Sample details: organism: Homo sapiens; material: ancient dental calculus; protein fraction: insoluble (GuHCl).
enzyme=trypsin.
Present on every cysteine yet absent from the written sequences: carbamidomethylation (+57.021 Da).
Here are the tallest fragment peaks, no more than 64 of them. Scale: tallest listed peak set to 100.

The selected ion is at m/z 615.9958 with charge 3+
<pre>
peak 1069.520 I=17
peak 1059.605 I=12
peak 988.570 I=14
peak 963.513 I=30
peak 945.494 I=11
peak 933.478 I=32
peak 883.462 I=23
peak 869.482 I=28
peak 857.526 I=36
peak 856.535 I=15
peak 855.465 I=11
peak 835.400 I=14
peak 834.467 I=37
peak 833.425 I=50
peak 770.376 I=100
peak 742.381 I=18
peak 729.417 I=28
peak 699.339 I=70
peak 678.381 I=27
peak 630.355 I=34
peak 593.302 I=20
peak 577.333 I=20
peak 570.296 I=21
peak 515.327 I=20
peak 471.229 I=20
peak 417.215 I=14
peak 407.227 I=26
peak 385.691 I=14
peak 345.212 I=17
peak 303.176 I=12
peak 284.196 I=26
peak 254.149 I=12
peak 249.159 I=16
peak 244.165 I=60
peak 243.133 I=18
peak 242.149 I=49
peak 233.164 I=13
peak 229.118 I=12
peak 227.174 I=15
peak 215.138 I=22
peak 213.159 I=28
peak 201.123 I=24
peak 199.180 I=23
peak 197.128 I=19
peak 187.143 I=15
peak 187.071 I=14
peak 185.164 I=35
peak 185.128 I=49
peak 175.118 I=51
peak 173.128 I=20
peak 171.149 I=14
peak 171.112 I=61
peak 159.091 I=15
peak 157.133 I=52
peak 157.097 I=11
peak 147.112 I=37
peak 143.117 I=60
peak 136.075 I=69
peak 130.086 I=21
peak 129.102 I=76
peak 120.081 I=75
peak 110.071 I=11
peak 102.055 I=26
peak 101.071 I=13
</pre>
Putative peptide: none found
Measured neutral mass: 1844.966 Da